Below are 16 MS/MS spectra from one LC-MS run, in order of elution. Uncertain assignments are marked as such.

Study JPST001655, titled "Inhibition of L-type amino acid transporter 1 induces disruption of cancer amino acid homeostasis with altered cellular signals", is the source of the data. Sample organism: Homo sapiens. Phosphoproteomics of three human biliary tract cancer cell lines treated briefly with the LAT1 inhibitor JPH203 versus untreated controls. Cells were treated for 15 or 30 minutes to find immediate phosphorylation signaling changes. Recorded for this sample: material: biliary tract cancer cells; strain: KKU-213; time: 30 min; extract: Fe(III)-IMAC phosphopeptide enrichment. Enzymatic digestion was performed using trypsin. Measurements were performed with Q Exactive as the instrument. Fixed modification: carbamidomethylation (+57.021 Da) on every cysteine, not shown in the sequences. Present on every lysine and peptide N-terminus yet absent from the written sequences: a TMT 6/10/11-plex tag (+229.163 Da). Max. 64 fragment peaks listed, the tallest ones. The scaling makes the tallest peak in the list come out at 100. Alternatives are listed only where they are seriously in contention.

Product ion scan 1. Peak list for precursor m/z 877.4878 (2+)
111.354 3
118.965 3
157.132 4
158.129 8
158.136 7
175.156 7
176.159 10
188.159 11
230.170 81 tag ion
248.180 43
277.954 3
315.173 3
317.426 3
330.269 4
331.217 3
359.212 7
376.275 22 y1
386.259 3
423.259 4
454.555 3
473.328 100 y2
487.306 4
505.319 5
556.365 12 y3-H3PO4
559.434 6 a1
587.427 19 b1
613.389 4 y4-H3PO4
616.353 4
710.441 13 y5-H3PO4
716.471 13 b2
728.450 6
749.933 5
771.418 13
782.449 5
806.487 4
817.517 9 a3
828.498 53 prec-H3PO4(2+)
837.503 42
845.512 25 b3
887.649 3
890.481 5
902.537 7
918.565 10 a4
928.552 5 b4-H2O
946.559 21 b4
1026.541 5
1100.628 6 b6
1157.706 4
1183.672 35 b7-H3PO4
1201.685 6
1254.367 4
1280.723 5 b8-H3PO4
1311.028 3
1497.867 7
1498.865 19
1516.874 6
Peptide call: KEETPGT[Phospho]PK
Certainty: 0.99
Also possible: n/a

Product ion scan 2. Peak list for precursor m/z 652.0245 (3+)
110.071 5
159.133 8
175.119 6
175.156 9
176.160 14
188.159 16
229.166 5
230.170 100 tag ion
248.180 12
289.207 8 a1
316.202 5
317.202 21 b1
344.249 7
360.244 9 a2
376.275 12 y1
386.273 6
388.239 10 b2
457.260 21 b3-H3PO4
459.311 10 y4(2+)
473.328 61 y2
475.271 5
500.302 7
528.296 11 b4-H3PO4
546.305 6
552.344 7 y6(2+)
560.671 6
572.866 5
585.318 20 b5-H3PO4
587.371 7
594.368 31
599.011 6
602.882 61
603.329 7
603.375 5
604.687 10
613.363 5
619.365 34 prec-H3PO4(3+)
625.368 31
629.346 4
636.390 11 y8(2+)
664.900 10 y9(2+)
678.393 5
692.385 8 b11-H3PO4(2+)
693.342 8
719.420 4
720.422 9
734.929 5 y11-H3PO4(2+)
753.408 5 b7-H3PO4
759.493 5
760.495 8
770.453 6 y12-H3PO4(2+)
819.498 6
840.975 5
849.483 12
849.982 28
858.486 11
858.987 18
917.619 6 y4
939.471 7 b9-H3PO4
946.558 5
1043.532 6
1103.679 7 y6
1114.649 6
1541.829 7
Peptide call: SAS[Phospho]AGPAGESKPK
Certainty: 0.99
Also possible: n/a

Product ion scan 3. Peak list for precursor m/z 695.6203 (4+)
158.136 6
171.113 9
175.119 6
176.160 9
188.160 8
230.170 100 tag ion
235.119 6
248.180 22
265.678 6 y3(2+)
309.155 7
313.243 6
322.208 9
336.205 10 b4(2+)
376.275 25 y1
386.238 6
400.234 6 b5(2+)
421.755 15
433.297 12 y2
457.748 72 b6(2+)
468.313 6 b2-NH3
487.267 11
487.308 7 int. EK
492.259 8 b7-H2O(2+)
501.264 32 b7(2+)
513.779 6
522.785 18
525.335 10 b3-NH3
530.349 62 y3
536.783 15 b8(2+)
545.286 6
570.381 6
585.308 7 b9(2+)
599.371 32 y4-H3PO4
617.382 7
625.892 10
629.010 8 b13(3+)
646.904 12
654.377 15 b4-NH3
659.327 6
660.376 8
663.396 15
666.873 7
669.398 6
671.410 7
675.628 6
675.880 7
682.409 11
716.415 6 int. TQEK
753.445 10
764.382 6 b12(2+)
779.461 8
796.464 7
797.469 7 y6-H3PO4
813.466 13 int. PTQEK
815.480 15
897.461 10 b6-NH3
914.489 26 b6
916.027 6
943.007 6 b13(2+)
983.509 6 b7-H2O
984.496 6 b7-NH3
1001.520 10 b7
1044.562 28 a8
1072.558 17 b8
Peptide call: RVGEQDSAPTQEKPTS[Phospho]PGK
Certainty: 0.45
Also possible: RVGEQDSAPTQEKPT[Phospho]SPGK, probability 0.35; RVGEQDSAPT[Phospho]QEKPTSPGK, probability 0.20
These differ only in where the modification sits.

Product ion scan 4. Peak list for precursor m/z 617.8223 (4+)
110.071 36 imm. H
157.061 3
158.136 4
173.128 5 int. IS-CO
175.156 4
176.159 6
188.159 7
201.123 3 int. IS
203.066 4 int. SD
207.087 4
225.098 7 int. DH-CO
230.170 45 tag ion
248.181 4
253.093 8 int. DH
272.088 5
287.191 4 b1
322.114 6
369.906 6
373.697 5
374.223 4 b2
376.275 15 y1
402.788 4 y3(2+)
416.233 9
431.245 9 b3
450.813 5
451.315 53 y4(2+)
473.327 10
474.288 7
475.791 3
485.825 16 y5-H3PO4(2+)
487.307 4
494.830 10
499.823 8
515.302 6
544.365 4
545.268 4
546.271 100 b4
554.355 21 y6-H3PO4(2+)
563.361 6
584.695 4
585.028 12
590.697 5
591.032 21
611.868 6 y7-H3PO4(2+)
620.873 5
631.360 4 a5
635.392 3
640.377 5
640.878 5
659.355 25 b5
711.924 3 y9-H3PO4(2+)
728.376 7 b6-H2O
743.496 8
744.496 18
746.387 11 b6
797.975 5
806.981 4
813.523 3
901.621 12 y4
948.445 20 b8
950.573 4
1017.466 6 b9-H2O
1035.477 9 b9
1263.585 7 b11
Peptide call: GSGDISSDSIDHS[Phospho]PAKK
Certainty: 0.99
Also possible: n/a

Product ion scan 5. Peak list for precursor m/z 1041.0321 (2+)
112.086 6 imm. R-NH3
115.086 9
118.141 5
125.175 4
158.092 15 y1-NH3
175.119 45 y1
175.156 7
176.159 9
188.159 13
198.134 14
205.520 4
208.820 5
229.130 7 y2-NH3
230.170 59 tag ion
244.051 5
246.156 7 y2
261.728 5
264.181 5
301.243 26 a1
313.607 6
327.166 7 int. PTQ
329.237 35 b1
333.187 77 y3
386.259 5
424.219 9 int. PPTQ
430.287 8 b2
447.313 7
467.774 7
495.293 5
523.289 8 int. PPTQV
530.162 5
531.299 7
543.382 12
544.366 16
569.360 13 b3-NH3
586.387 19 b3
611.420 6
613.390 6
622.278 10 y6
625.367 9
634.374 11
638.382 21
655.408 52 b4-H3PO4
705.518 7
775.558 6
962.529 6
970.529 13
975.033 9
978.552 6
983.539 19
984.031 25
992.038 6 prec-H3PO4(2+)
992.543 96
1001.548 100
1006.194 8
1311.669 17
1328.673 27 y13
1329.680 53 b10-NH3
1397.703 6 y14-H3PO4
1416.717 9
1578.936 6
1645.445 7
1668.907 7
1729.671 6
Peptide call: VTRS[Phospho]PPTQVAISSDSAR
Certainty: 0.98
Also possible: n/a

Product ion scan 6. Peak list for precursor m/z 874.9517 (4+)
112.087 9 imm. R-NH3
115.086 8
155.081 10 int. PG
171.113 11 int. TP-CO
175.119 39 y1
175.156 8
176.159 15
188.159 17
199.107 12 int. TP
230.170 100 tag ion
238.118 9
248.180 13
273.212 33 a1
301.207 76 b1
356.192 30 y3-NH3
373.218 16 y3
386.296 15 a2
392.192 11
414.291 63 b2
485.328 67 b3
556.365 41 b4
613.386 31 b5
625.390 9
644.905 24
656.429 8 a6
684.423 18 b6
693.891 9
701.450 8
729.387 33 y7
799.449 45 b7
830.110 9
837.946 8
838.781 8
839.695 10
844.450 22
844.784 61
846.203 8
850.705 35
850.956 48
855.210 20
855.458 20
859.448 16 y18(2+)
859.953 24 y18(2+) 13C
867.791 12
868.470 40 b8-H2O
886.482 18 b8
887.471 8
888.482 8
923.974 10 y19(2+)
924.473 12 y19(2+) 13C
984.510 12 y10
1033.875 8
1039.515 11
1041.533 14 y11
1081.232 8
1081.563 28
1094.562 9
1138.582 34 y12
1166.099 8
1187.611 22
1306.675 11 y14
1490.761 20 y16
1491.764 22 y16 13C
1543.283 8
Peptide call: ALAAGADSPKT[Phospho]EEARPSPAPGPGTPTGTPTR
Certainty: 0.75
Also possible: ALAAGADS[Phospho]PKTEEARPSPAPGPGTPTGTPTR, probability 0.20
These differ only in where the modification sits.

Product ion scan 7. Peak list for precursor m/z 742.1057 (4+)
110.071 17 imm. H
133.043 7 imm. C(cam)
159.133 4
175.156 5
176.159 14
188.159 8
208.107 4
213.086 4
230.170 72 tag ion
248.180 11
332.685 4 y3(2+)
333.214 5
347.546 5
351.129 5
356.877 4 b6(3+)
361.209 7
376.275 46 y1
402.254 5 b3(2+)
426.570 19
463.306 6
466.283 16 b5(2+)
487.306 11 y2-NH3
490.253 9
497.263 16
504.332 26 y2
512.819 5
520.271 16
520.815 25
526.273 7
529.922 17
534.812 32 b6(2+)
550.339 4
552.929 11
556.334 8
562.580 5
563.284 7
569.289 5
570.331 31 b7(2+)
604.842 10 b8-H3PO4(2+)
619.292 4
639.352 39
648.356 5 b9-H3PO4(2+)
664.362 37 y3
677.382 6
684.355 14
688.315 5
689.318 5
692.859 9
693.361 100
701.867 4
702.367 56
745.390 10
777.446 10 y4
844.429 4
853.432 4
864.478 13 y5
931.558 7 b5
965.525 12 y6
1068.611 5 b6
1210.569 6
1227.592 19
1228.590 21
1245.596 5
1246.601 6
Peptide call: KSEAGHAS[Phospho]SPDS[Phospho]EVTSLCQK
Certainty: 0.45
Also possible: KSEAGHAS[Phospho]S[Phospho]PDSEVTSLCQK, probability 0.25; KSEAGHASS[Phospho]PDS[Phospho]EVTSLCQK, probability 0.25
These differ only in where the modification sits.

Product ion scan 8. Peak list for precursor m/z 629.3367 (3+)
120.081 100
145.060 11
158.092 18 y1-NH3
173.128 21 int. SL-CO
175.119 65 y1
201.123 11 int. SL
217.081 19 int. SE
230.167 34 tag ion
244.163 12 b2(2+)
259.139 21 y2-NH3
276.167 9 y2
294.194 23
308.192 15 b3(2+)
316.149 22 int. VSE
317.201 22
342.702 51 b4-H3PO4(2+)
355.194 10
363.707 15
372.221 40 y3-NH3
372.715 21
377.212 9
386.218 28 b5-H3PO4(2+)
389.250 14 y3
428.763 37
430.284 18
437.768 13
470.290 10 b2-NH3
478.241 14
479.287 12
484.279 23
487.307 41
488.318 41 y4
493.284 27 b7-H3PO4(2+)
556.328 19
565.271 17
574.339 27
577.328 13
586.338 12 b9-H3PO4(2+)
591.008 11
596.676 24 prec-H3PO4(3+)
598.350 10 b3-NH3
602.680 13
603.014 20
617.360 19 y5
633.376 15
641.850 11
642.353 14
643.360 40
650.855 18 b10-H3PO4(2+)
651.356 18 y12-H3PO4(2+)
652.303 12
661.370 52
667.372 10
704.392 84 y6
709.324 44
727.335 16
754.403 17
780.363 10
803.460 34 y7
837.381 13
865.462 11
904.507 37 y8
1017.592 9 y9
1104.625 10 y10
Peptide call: RTQS[Phospho]SLTVSEVLTR
Certainty: 0.99
Also possible: n/a

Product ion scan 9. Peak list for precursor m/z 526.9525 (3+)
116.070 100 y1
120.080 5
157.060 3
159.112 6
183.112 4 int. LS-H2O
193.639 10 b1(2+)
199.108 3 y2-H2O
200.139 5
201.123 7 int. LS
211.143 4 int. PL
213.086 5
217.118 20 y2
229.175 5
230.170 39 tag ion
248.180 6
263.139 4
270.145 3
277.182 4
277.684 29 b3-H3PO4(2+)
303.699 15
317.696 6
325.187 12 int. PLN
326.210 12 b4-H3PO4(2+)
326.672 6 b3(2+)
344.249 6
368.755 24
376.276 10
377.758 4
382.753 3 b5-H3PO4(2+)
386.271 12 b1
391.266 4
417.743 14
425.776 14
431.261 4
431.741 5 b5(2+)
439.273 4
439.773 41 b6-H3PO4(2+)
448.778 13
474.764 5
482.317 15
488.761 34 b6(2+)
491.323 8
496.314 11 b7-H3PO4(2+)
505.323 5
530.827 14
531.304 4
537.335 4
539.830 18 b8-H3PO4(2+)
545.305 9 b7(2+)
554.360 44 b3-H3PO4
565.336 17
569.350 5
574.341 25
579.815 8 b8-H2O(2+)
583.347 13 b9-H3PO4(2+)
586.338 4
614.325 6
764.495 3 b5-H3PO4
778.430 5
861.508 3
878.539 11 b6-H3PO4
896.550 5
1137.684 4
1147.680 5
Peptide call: RVS[Phospho]PLNLSSVTP
Certainty: 0.99
Also possible: n/a

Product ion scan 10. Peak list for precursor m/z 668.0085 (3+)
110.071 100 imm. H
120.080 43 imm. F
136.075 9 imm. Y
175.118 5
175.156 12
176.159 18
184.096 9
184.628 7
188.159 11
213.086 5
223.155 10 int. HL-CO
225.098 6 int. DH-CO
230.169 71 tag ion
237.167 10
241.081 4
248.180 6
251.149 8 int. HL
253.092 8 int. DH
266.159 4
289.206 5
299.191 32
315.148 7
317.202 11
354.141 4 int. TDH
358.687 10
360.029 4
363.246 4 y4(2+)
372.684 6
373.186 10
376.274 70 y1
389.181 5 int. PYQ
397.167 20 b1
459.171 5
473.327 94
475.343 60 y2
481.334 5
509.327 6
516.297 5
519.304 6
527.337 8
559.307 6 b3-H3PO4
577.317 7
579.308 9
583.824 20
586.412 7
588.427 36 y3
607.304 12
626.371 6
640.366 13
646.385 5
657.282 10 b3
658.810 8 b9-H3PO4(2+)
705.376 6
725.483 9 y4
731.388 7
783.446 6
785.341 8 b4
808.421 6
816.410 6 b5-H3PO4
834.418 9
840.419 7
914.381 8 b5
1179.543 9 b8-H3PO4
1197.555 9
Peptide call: S[Phospho]PYQEFTDHLVK
Certainty: 0.98
Also possible: n/a

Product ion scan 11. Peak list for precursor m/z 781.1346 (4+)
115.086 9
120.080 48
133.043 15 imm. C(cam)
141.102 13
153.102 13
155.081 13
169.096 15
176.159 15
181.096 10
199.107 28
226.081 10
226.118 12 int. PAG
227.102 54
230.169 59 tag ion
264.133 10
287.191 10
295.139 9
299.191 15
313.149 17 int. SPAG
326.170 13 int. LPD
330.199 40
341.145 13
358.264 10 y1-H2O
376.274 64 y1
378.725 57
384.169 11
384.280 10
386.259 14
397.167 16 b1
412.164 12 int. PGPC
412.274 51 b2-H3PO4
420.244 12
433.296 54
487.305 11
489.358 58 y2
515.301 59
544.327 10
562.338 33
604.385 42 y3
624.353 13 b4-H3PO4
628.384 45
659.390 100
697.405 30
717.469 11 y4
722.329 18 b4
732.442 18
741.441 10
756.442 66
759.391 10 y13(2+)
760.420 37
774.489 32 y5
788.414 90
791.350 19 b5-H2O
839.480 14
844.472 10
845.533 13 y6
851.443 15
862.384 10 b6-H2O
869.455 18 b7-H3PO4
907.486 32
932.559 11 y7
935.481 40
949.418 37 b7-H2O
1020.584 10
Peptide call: S[Phospho]LPDSASPAGSPEVPGPCSSSAGLDLK
Certainty: 0.90
Also possible: n/a

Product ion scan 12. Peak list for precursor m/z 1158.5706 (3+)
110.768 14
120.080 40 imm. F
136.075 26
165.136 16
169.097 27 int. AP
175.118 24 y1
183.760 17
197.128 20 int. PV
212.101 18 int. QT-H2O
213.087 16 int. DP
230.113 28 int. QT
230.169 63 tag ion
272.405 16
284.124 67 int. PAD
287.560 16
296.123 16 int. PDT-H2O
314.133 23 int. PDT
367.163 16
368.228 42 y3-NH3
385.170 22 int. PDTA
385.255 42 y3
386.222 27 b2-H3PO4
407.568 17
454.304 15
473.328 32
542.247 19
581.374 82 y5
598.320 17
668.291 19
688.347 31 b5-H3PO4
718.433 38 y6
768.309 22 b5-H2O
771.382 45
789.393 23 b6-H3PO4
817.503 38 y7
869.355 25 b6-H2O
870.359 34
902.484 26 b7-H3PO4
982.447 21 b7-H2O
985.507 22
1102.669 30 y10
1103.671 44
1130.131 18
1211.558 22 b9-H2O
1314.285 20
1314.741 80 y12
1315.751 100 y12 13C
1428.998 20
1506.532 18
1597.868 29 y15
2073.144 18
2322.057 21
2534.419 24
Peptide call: SS[Phospho]SSQTLTQFDSNIAPADPDTAIVHPVPIR
Certainty: 0.40
Also possible: S[Phospho]SSSQTLTQFDSNIAPADPDTAIVHPVPIR, probability 0.25; SSS[Phospho]SQTLTQFDSNIAPADPDTAIVHPVPIR, probability 0.15; SSSS[Phospho]QTLTQFDSNIAPADPDTAIVHPVPIR, probability 0.05
These differ only in where the modification sits.

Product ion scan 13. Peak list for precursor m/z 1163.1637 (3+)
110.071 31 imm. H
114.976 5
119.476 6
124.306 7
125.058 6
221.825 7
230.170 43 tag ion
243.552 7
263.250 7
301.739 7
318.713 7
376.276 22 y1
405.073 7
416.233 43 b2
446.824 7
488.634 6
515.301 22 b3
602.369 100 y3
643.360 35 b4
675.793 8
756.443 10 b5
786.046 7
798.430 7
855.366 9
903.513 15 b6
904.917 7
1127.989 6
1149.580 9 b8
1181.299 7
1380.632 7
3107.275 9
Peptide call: ADVQLFMDDDS[Phospho]YSHHS[Phospho]GLEYADPEK
Certainty: 0.15
Also possible: ADVQLFMDDDSYSHHS[Phospho]GLEY[Phospho]ADPEK, probability 0.15; ADVQLFMDDDS[Phospho]YSHHSGLEY[Phospho]ADPEK, probability 0.10; ADVQLFMDDDSYS[Phospho]HHS[Phospho]GLEYADPEK, probability 0.10
These differ only in where the modification sits.

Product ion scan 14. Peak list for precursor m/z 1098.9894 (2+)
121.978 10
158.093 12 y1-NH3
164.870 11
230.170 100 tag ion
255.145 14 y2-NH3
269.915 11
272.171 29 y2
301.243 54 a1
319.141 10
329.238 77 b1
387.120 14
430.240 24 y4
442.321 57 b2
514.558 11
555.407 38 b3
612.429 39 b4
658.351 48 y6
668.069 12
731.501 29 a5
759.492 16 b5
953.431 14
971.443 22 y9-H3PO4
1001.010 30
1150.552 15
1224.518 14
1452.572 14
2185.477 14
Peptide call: VLLGFS[Phospho]SDES[Phospho]DVEASPR
Certainty: 0.45
Also possible: VLLGFSS[Phospho]DES[Phospho]DVEASPR, probability 0.40; VLLGFS[Phospho]S[Phospho]DESDVEASPR, probability 0.10
These differ only in where the modification sits.

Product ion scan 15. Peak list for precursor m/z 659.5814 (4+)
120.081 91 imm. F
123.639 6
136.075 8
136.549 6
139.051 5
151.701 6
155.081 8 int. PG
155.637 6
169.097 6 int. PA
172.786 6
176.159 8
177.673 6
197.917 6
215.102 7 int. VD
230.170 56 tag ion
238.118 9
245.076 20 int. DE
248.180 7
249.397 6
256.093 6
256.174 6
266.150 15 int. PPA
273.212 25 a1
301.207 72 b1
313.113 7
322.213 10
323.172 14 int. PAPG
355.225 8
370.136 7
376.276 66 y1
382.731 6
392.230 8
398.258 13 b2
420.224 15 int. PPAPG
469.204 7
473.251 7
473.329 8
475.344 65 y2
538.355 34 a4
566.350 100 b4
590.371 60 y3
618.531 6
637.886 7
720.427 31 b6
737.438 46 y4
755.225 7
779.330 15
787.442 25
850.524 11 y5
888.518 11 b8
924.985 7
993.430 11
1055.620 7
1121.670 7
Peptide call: APPAPGPAS[Phospho]GGSGEVDELFDVK
Certainty: 0.45
Also possible: APPAPGPASGGS[Phospho]GEVDELFDVK, probability 0.40
These differ only in where the modification sits.

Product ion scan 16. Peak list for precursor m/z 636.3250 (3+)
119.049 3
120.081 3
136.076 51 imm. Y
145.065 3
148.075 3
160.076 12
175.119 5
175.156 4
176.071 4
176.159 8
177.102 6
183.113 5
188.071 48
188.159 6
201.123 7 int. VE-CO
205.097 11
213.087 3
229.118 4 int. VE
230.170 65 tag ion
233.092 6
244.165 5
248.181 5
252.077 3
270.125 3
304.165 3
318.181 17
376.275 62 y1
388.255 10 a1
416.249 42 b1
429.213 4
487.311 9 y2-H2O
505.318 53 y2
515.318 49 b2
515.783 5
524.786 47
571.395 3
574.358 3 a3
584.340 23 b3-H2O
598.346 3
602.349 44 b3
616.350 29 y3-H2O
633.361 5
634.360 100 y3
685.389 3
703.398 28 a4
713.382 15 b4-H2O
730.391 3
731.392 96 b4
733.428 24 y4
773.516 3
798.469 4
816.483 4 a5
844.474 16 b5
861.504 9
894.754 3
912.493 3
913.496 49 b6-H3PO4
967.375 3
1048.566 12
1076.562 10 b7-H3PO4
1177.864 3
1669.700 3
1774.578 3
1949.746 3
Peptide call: WVSELS[Phospho]YVEEK
Certainty: 0.99
Also possible: n/a